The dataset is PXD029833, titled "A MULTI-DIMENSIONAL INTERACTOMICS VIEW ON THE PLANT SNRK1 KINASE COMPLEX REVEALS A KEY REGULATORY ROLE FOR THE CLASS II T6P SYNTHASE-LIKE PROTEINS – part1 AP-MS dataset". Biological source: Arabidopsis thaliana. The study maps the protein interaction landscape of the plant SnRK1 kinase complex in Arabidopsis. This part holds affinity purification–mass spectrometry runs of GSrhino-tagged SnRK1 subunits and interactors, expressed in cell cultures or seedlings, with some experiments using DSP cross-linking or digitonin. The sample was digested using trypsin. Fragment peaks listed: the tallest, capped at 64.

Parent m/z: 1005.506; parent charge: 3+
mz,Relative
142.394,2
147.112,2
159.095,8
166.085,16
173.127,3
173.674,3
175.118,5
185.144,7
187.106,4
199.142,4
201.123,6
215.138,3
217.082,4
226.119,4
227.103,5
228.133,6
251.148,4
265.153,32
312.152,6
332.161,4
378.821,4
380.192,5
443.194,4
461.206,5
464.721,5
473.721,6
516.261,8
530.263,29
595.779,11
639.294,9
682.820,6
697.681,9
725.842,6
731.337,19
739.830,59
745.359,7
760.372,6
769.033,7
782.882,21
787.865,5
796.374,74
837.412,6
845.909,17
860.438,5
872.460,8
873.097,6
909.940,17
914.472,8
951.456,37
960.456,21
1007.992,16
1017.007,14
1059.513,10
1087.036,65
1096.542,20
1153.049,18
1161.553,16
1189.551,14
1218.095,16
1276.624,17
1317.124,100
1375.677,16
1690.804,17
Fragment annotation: [(166.09, "y_1 +F"), (265.15, "y_2 +V"), (251.15, "b_2 +HL"), (380.19, "b_3 +E"), (745.36, "b_6 +EHV"), (473.72, "b_8++ +SN"), (1059.51, "b_9 +L"), (530.26, "b_9++"), (595.78, "b_10++ +M"), (639.29, "b_11++ +S"), (682.82, "b_12++ +S"), (739.83, "b_13++ +N"), (796.37, "b_14++ +I"), (1690.80, "b_15 +V"), (845.91, "b_15++"), (909.94, "b_16++ +Q"), (960.46, "b_17++ +T"), (1017.01, "b_18++ +L"), (1161.55, "b_21++ +GTM"), (1218.10, "b_22++ +L"), (1375.68, "b_25++ +DTV"), (464.72, "b_8-H2O++"), (787.87, "b_14-NH3++"), (951.46, "b_17-H2O++"), (1007.99, "b_18-H2O++"), (1087.04, "b_20-H2O++"), (1153.05, "b_21-NH3++"), (1317.12, "b_24-H2O++"), (173.13, "int TV-CO"), (187.11, "int VS"), (199.14, "int VV"), (201.12, "int TV"), (215.14, "int TL"), (217.08, "int DT"), (228.13, "int NL"), (332.16, "int LMS"), (461.21, "int TMLD")]
Best hit: HLEEHVSNLMSSNIVQTLGTMLDTVVF [0.99]
Formula: C131H212N34O43S2
Calculated mass: 3013.4889 Da
Matched intensity: 77%
Bond coverage: 18 of 26
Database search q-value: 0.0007
Order not shown by the fragments: H1-L2, E4-V6, S7-N8, G19-M21, D23-V25